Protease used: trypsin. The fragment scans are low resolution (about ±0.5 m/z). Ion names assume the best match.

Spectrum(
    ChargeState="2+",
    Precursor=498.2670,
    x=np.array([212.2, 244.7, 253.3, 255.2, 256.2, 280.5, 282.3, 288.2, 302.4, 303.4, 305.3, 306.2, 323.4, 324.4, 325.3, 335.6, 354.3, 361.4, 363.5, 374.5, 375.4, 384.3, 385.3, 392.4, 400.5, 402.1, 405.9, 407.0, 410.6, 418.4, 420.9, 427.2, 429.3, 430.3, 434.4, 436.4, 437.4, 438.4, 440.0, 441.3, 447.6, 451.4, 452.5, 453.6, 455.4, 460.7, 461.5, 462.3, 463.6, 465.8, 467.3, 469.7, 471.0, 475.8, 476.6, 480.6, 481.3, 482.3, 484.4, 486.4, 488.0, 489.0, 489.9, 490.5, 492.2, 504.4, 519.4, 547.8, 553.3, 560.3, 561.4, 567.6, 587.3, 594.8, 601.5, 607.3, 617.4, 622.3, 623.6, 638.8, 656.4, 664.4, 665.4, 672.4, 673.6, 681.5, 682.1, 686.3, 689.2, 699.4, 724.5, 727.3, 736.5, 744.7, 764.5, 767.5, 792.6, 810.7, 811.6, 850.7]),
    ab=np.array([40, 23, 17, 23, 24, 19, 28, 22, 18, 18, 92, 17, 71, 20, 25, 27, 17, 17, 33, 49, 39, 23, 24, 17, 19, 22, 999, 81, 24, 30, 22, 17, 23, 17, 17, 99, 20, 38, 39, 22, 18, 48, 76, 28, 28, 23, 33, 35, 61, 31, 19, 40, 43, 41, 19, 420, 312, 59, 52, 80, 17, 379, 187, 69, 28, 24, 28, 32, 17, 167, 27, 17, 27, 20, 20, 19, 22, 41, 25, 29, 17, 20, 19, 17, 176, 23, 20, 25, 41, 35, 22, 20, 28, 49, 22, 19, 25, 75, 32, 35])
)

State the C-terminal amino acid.
Lysine [K].

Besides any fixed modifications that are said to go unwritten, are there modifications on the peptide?
Negative.

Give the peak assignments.
374.5 (y3 +NIK); 560.3 (y5 +AD); 673.6 (y6 +I); 810.7 (y7 +H); 405.9 (y7²⁺); 323.4 (b3 +GQH); 436.4 (b4 +I); 736.5 (b7 +ADN); 305.3 (b3-H2O); 418.4 (b4-H2O); 437.4 (b4 13C); 561.4 (y5 13C); 811.6 (y7 13C)

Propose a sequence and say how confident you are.
GQHIADNIK
ID confidence: 99%

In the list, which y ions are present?
y3, y5, y6 and y7.

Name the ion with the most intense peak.
The ion y7²⁺ accounts for m/z 405.9: the last 7 residues (HIADNIK), charge 2+.